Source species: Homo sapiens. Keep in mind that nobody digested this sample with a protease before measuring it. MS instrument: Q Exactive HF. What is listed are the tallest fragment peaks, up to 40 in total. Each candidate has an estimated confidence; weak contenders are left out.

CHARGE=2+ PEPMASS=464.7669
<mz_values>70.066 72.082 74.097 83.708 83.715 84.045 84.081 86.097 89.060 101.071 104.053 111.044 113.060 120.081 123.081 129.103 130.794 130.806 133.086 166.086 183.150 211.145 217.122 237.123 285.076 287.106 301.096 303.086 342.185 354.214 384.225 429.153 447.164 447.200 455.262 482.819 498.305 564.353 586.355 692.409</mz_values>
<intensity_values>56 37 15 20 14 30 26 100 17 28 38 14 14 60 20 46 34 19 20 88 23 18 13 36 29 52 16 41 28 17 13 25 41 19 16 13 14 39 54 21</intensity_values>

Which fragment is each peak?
[(166.09, "y1 +F"), (237.12, "y2 +A"), (354.21, "b4"), (564.35, "b6 +PL"), (692.41, "b7 +Q"), (70.07, "P immonium"), (84.05, "Q-NH3 immonium"), (84.08, "K-NH3 immonium"), (86.10, "L/I immonium"), (101.07, "Q immonium"), (120.08, "F immonium")]

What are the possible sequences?
1) KPGAPLQAF 99%